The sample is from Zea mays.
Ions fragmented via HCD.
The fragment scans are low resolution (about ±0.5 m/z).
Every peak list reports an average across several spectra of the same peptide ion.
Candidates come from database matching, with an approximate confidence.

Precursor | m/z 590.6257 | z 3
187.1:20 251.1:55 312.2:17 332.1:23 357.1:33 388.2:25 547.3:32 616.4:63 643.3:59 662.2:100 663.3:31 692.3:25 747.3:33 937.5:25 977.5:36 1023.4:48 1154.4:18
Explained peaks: b3-NH3+ at 312.2, b7-H2O++ or y10-H2O+++ at 388.2, y5+ at 616.4, b6+ at 692.3, y6+ at 747.3, y8+ at 977.5, b9+ at 1023.4, b10+ at 1154.4
Possible identities:
1. KEADFTTDDMILDKK [90%]
Explained intensity: 41%
Order taken from the database: K1-T6, I11-K15